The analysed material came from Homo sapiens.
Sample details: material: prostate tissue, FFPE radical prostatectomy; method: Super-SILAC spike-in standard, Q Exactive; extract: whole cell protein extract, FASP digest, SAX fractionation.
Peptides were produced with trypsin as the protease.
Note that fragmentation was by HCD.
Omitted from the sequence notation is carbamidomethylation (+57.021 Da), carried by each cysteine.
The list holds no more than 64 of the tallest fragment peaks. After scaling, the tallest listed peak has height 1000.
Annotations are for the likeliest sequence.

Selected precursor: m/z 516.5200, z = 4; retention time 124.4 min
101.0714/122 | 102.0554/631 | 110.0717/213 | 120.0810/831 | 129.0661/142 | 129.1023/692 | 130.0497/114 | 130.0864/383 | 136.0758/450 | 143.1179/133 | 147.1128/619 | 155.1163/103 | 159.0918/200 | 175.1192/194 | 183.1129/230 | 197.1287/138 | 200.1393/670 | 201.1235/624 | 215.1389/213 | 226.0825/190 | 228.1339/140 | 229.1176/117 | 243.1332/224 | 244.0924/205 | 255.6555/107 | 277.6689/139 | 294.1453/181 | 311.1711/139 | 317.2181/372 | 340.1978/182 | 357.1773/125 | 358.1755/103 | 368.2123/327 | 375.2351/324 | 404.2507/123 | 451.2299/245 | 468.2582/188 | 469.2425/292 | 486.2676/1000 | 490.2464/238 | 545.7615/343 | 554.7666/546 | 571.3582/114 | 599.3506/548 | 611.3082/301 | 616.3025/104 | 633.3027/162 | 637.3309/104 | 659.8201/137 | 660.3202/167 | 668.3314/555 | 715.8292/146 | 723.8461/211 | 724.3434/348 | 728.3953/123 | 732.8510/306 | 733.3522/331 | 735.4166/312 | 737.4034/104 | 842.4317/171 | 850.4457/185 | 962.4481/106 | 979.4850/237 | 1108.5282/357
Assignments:
imm Q 101.0714
imm E 102.0554
b3-18^2+ 120.0810
int AG 129.0661
y1-18 129.1023
y1-17 130.0864
y1 147.1128
b2-17 183.1129
b2 200.1393
int IE-28 215.1389
int EN-18 226.0825
int NI 228.1339
int IE 243.1332
int EN 244.0924
y3 317.2181
b4-18 340.1978
int IEN 357.1773
y6^2+ 368.2123
b5-18 468.2582
b5-17 469.2425
b5 486.2676
y8^2+ 490.2464
y9-18^2+ 545.7615
y9^2+ 554.7666
a6 571.3582
b6 599.3506
y10^2+ 611.3082
y11-17^2+ 659.8201
y11-17^2+ isotope 660.3202
y11^2+ 668.3314
y12-18^2+ 723.8461
y12-17^2+ 724.3434
b7 728.3953
y12^2+ 732.8510
y12^2+ isotope 733.3522
y6 735.4166
b8 842.4317
y7 850.4457
y8 979.4850
y9 1108.5282
Top hit: KAGTQIENIEEDFRDGLK, probability 0.80; else KAGTQIENIEEDFRN(+0.98)GLK, probability 0.10
Different peptides fit this precursor.
Observed mass: 2062.051 Da